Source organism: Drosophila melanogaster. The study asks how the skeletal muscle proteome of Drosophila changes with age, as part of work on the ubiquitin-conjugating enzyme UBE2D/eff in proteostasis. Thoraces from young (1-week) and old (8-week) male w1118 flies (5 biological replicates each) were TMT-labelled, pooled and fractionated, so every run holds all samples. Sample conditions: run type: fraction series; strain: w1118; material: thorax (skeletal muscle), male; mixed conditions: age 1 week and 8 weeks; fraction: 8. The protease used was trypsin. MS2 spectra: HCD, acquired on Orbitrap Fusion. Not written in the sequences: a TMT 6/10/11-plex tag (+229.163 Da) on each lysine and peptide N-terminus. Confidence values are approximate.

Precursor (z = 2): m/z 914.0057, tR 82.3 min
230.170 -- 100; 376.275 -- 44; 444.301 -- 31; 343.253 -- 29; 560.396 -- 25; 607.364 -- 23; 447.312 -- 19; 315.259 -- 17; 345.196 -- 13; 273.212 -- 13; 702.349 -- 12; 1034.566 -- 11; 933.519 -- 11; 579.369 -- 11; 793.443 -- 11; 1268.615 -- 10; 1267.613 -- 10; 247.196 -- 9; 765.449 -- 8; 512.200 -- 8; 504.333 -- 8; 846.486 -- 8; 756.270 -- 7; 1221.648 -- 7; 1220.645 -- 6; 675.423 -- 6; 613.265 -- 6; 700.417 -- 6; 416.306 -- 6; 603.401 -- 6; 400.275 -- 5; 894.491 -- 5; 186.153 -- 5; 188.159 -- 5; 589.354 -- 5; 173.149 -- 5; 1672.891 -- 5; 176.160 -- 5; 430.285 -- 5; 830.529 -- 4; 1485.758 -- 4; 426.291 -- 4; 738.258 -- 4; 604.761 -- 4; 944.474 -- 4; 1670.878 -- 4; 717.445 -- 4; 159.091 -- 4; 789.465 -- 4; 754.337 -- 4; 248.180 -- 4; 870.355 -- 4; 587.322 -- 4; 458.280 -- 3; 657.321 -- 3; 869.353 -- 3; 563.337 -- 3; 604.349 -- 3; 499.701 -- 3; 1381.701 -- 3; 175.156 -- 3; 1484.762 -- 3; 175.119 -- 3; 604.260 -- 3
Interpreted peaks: 230.170 is tag ion; 376.275 is y1; 444.301 is b2; 343.253 is b1; 560.396 is y3; 607.364 is b3; 447.312 is y2; 315.259 is a1; 1034.566 is y8; 933.519 is y7; 579.369 is a3; 793.443 is b4; 1268.615 is b9 13C; 1267.613 is b9; 765.449 is a4; 846.486 is y6; 1221.648 is y9 13C; 1220.645 is y9; 675.423 is y4; 416.306 is a2; 894.491 is b5; 589.354 is b3-H2O; 430.285 is y2-NH3; 1485.758 is y11 13C; 426.291 is b2-H2O; 159.091 is Imm-W; 789.465 is y5; 1484.762 is y11
Proposed peptide: LTYWTSGNDLAK
Confidence in the match: near certain
Calculated mass: 1825.9980 Da | Precursor mass error: -0.6 ppm | Bonds covered: 11 of 11 | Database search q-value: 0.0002 | Protein: Galactose-specific C-type lectin, isoform A (Lectin-galC1, Q9VIX1) | Observed mass: 1825.997 Da